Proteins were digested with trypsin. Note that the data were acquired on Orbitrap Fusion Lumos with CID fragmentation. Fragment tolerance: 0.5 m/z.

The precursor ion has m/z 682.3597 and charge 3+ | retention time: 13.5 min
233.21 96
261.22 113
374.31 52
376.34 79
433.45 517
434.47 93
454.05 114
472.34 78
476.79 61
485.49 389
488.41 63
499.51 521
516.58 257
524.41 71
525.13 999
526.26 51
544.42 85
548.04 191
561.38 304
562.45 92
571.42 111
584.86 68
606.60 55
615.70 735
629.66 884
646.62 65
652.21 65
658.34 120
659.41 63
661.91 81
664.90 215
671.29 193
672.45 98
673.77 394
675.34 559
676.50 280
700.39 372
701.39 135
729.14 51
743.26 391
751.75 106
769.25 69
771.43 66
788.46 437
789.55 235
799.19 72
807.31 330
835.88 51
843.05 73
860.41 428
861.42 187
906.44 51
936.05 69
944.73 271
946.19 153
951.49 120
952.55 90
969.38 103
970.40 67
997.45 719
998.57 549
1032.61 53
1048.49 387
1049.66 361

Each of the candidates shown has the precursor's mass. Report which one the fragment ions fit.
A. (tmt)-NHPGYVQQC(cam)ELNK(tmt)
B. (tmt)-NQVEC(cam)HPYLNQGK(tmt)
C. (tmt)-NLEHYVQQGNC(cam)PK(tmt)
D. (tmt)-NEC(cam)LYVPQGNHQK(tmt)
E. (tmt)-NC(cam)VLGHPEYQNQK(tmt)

B ((tmt)-NQVEC(cam)HPYLNQGK(tmt)). Match counts for b and y ions: 2 for A, 20 for B, 4 for C, 3 for D and 4 for E.

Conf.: very high
Ions assigned: 376.34 [y1] | 433.45 [y2] | 561.38 [y3] | 675.34 [y4] | 788.46 [y5] | 951.49 [y6] | 1048.49 [y7] | 525.13 [y7 2+] | 673.77 [y9 2+] | 472.34 [b2] | 571.42 [b3] | 700.39 [b4] | 860.41 [b5] | 997.45 [b6] | 499.51 [b6 2+] | 548.04 [b7 2+] | 629.66 [b8 2+] | 743.26 [b10 2+] | 807.31 [b11 2+] | 835.88 [b12 2+] | 658.34 [y4-NH3] | 771.43 [y5-NH3] | 434.47 [y2 iso1] | 562.45 [y3 iso1] | 659.41 [y4-NH3 iso1] | 676.50 [y4 iso1] | 701.39 [b4 iso1] | 789.55 [y5 iso1] | 861.42 [b5 iso1] | 952.55 [y6 iso1] | 998.57 [b6 iso1]